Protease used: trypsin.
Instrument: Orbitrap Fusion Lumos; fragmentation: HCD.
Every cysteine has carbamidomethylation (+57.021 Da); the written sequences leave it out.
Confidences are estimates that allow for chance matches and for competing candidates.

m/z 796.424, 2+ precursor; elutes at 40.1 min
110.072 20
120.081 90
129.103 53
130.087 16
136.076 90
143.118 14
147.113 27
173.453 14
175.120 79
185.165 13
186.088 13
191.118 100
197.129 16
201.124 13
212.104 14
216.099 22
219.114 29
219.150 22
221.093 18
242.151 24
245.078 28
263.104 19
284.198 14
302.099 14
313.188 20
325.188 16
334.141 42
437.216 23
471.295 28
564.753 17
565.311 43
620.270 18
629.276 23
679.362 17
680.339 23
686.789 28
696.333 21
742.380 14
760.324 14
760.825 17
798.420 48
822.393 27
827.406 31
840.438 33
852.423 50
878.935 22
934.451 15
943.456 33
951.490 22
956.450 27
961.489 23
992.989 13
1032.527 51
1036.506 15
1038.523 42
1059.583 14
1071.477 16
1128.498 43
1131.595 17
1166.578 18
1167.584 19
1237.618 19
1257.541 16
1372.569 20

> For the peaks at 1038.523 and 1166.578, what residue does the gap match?
The observed gap, 128.055, agrees with the residue mass of glutamine (Q), 128.059.

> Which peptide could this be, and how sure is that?
LGIAAQSVGVSEAAYR, 99%

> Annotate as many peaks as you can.
136.076: Imm-Y, 143.118: a2, 175.120: y1, 242.151: internal GIA, 284.198: b3, 313.188: internal GIAA, 696.333: y6, 852.423: y8, 951.490: y9, 1038.523: y10, 1166.578: y11, 1167.584: y11 13C, 1237.618: y12

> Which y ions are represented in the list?
y1, y6, y8, y9, y10, y11 and y12.

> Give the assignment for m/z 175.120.
The peak at m/z 175.120 is assigned to y1, which represents the last residue (R), charge 1+.